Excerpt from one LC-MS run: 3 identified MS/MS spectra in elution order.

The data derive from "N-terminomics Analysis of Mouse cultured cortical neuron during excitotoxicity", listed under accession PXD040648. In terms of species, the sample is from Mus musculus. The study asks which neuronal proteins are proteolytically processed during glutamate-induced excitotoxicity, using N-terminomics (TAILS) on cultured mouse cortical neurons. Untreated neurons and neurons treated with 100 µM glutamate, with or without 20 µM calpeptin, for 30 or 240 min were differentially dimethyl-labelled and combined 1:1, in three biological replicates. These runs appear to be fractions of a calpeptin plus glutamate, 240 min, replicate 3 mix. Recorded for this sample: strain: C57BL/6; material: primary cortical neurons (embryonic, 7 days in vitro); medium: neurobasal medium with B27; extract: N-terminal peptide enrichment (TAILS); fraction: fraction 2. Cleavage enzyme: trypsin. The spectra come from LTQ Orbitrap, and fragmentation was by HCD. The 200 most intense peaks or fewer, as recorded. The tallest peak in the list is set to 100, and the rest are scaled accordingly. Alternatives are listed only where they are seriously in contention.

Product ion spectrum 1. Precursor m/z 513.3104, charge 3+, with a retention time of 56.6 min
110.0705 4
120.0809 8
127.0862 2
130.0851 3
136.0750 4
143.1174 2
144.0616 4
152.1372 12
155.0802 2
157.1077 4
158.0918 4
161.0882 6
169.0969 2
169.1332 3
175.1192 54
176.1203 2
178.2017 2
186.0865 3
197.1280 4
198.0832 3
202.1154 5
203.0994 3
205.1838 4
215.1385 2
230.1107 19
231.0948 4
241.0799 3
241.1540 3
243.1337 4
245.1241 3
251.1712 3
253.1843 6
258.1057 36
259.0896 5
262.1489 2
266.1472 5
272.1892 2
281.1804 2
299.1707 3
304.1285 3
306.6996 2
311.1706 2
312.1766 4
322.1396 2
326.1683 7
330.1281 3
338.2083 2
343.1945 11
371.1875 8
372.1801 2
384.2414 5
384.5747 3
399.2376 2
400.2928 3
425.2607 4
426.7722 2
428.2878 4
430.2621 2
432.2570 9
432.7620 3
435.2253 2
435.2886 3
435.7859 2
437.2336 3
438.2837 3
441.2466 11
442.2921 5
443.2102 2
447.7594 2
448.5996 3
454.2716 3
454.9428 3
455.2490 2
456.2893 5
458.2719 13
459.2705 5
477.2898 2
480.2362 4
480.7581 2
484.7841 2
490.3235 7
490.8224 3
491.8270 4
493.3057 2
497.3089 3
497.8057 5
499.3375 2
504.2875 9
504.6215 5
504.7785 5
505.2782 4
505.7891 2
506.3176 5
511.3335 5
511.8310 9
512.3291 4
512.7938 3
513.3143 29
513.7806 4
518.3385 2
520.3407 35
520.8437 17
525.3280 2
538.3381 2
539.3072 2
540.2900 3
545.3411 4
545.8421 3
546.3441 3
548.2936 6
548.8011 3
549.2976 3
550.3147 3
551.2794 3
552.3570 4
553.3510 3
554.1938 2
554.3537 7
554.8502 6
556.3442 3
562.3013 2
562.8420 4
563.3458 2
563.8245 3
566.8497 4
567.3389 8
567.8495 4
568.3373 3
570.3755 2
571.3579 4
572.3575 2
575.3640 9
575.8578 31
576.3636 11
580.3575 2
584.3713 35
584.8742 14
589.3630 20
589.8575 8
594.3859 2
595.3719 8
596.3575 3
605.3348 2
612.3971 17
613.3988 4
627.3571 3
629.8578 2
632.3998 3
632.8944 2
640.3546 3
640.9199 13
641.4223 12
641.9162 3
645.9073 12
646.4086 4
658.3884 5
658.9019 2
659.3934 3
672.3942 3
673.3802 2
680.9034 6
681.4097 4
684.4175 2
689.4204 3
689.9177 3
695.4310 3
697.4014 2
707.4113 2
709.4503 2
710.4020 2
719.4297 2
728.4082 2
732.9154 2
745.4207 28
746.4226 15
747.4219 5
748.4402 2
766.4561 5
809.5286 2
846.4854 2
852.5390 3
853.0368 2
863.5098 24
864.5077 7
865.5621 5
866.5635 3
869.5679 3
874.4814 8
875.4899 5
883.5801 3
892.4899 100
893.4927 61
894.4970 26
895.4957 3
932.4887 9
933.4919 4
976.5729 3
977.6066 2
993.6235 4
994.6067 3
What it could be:
#1 [+28.0313]-DNIQGITK[+28.0313]PAIRR (90%)
Elemental formula: C67H120N22O19 | Calculated monoisotopic mass: 1536.9100 Da | Error: -0.4 ppm | Intensity explained: 33% | Bonds covered: 7 of 12 | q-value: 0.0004 | Protein match: Histone H4 (H4c1, P62806)
Fragment matches: y(1)-H2O (157.1077), y(1)-NH3 (158.0918), y(1) (175.1192), y(1) isotope (176.1203), a(2) (230.1107), b(2)-NH3 (241.0799), b(2) (258.1057), int(IQG) (299.1707), y(5)^2+ (306.6996), a(3) (343.1945), b(3) (371.1875), y(7)-NH3^2+ (426.7722), int(GITK[+28.0313]) (428.2878), y(7)^2+ (435.2886), y(7)^2+ isotope (435.7859), int(PAIR) (438.2837), b(8)-NH3^2+ (455.2490), y(8)^2+ (491.8270), y(9)-H2O^2+ (511.3335), precursor^3+ (513.3143), y(9)^2+ (520.3407), y(9)^2+ isotope (520.8437), b(10)-NH3^2+ (539.3072), y(10)-H2O^2+ (575.3640), y(10)-NH3^2+ (575.8578), y(10)-NH3^2+ isotope (576.3636), y(10)^2+ (584.3713), y(10)^2+ isotope (584.8742), y(5)-NH3 (595.3719), y(5) (612.3971), y(5) isotope (613.3988), y(11)-NH3^2+ (632.3998), y(11)^2+ (640.9199), y(11)^2+ isotope (641.4223), y(12)-NH3^2+ (689.4204), y(12)-NH3^2+ isotope (689.9177), y(7)-NH3 (852.5390), y(7) (869.5679)

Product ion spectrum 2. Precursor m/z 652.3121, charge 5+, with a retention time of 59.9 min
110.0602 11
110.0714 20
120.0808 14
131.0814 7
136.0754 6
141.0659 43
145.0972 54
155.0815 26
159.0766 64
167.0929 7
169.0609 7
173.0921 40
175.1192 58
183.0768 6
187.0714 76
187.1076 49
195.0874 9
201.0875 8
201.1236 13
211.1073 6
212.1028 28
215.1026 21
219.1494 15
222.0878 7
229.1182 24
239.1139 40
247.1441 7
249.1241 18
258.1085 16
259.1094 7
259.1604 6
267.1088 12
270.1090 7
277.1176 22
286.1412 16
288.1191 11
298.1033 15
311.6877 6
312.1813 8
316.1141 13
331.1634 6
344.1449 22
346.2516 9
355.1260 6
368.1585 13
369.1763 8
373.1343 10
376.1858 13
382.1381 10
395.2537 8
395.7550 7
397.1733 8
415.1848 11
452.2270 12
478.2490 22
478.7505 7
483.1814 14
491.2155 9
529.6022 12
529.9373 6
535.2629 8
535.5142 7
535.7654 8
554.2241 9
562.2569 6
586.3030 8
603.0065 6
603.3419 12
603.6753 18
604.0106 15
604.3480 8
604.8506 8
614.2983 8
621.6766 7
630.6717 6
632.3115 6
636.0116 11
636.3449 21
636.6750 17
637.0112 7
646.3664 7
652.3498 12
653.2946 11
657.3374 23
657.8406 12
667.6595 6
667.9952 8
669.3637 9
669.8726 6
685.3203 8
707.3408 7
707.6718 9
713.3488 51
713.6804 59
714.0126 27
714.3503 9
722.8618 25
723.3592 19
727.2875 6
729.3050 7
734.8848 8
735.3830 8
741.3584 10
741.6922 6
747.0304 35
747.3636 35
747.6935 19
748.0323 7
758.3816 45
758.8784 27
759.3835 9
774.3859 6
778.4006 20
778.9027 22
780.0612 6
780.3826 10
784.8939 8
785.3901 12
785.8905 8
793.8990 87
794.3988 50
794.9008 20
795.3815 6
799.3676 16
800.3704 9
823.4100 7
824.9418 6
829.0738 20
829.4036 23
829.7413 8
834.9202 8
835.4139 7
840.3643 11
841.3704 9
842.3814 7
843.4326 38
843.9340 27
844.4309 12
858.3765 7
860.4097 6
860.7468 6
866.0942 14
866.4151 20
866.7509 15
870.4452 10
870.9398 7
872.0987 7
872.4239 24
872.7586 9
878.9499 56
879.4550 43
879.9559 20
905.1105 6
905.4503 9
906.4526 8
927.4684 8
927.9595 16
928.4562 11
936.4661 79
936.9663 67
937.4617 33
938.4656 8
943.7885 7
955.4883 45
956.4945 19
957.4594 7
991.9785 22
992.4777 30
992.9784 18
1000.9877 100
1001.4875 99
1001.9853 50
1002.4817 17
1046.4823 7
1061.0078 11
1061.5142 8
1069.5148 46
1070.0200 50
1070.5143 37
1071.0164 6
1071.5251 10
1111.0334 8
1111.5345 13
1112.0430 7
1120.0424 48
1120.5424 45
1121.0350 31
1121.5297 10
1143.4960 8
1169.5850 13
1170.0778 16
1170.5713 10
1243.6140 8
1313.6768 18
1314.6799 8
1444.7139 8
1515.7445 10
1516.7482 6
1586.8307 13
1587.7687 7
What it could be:
#1 ATGEADVEFVTHEDAVAAMSK[+28.0313]DK[+28.0313]NNMQHR (85%)
Elemental formula: C136H217N41O48S2 | Calculated monoisotopic mass: 3256.5241 Da | Error: +0.0 ppm | Intensity explained: 80% | Bonds covered: 21 of 28 | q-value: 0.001 | Protein match: Heterogeneous nuclear ribonucleoprotein H3 (Hnrnph3, D3Z3N4)
Fragment matches: imm. H (110.0714), imm. F (120.0808), int(TG-CO) (131.0814), int(TG-H2O) (141.0659), a(2) (145.0972), b(2)-H2O (155.0815), int(TG) (159.0766), int(GE-H2O) (169.0609), b(2) (173.0921), y(1) (175.1192), int(EA-H2O) (183.0768), int(GE) (187.0714), int(DV-CO) (187.1076), int(EA) (201.0875), int(VT) (201.1236), int(VE-H2O) (211.1073), b(3)-H2O (212.1028), int(DV) (215.1026), int(FV-CO) (219.1494), int(VE) (229.1182), int(TH) (239.1139), int(FV) (247.1441), int(EF-CO) (249.1241), int(GEA) (258.1085), int(EF-H2O) (259.1094), int(HE) (267.1088), int(TGE-H2O) (270.1090), int(EF) (277.1176), y(4)^2+ (286.1412), int(TGE) (288.1191), int(EAD-H2O) (298.1033), y(2) (312.1813), int(EAD) (316.1141), int(DVE) (344.1449), int(THE) (368.1585), int(GEAD) (373.1343), int(VEF) (376.1858), int(HED) (382.1381), int(EADV) (415.1848), y(7)^2+ (478.2490), y(7)^2+ isotope (478.7505), int(THED) (483.1814), int(DVEF) (491.2155), y(13)^3+ (529.6022), y(13)^3+ isotope (529.9373), y(8)^2+ (535.7654), y(15)^3+ (586.3030), y(10)^2+ (657.3374), y(10)^2+ isotope (657.8406), y(17)^3+ (667.6595), y(17)^3+ isotope (667.9952), y(5) (685.3203), y(18)^3+ (713.3488), y(18)^3+ isotope (713.6804), y(18)^3+ 2nd isotope (714.0126), y(18)^3+ 3rd isotope (714.3503), y(11)^2+ (722.8618), y(11)^2+ isotope (723.3592), y(19)^3+ (747.0304), y(19)^3+ isotope (747.3636), y(19)^3+ 2nd isotope (747.6935), y(19)^3+ 3rd isotope (748.0323), y(12)^2+ (758.3816), y(12)^2+ isotope (758.8784), y(12)^2+ 2nd isotope (759.3835), y(13)-H2O^2+ (784.8939), y(13)-NH3^2+ (785.3901), y(13)-NH3^2+ isotope (785.8905), y(13)^2+ (793.8990), y(13)^2+ isotope (794.3988), y(13)^2+ 2nd isotope (794.9008), y(6) (799.3676), y(6) isotope (800.3704), y(21)^3+ (829.0738), y(21)^3+ isotope (829.4036), y(21)^3+ 2nd isotope (829.7413), y(14)-NH3^2+ (834.9202), y(14)^2+ (843.4326), y(14)^2+ isotope (843.9340), y(14)^2+ 2nd isotope (844.4309), y(15)-NH3^2+ (870.4452), y(15)-NH3^2+ isotope (870.9398), y(15)^2+ (878.9499), y(15)^2+ isotope (879.4550), y(15)^2+ 2nd isotope (879.9559), y(23)^3+ (905.1105), y(23)^3+ isotope (905.4503), y(16)-H2O^2+ (927.4684), y(16)-NH3^2+ (927.9595), y(16)-NH3^2+ isotope (928.4562), y(16)^2+ (936.4661), y(16)^2+ isotope (936.9663), y(16)^2+ 2nd isotope (937.4617), y(7) (955.4883), y(7) isotope (956.4945), y(17)-H2O^2+ (991.9785), y(17)-NH3^2+ (992.4777), y(17)-NH3^2+ isotope (992.9784), y(17)^2+ (1000.9877), y(17)^2+ isotope (1001.4875), y(17)^2+ 2nd isotope (1001.9853), y(17)^2+ 3rd isotope (1002.4817), y(18)-NH3^2+ (1061.0078), y(18)-NH3^2+ isotope (1061.5142), y(18)^2+ (1069.5148), y(18)^2+ isotope (1070.0200), y(18)^2+ 2nd isotope (1070.5143), y(18)^2+ 3rd isotope (1071.0164), y(19)-H2O^2+ (1111.0334), y(19)-NH3^2+ (1111.5345), y(19)-NH3^2+ isotope (1112.0430), y(19)^2+ (1120.0424), y(19)^2+ isotope (1120.5424), y(19)^2+ 2nd isotope (1121.0350), y(19)^2+ 3rd isotope (1121.5297), y(20)^2+ (1169.5850), y(20)^2+ isotope (1170.0778), y(20)^2+ 2nd isotope (1170.5713), y(10) (1313.6768), y(10) isotope (1314.6799), y(11) (1444.7139), y(12) (1515.7445), y(12) isotope (1516.7482)

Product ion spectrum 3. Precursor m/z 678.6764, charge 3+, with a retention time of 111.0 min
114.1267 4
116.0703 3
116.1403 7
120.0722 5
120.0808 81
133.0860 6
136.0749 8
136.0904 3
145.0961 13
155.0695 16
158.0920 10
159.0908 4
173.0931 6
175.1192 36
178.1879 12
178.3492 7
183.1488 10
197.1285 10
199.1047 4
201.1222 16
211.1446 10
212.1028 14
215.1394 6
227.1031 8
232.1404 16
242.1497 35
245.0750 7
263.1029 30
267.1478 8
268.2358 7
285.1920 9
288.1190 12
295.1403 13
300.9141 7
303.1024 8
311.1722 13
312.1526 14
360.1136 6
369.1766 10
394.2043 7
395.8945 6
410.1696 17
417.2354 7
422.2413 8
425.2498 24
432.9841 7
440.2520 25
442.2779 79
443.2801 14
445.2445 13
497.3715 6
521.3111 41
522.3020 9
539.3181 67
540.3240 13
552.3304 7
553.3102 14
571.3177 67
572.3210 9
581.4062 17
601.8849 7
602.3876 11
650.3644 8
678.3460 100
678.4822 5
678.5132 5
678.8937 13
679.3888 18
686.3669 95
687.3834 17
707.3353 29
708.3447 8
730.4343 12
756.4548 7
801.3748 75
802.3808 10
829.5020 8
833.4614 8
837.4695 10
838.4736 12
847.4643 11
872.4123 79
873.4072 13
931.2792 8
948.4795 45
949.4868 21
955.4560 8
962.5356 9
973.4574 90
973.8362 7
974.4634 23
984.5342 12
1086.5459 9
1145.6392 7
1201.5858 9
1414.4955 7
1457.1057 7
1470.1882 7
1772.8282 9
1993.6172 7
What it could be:
#1 [+28.0313]-VNPTVFFDITADDEPLGR (90%)
Elemental formula: C92H140N22O30 | Calculated monoisotopic mass: 2033.0106 Da | Error: -1.6 ppm | Intensity explained: 61% | Bonds covered: 12 of 17 | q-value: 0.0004 | Protein match: Peptidyl-prolyl cis-trans isomerase A (Ppia, P17742)
Fragment matches: imm. F (120.0808), int(TA-CO) (145.0961), y(1)-NH3 (158.0920), int(TA) (173.0931), y(1) (175.1192), int(PL-CO) (183.1488), int(IT-H2O) (197.1285), int(TV) (201.1222), int(PL) (211.1446), int(NP) (212.1028), int(IT) (215.1394), int(EP) (227.1031), y(2) (232.1404), b(2) (242.1497), int(DE) (245.0750), int(FD) (263.1029), int(TAD) (288.1190), int(FFD) (410.1696), b(4)-H2O (422.2413), y(4)-NH3 (425.2498), b(4) (440.2520), y(4) (442.2779), y(4) isotope (443.2801), int(PTVF) (445.2445), b(5)-H2O (521.3111), b(5) (539.3181), b(5) isotope (540.3240), y(5)-H2O (553.3102), y(5) (571.3177), y(5) isotope (572.3210), y(7) (801.3748), y(7) isotope (802.3808), b(7) (833.4614), y(8) (872.4123), b(8) (948.4795), b(8) isotope (949.4868), y(9)-H2O (955.4560), y(9) (973.4574), y(9) isotope (974.4634), y(10) (1086.5459), y(11) (1201.5858)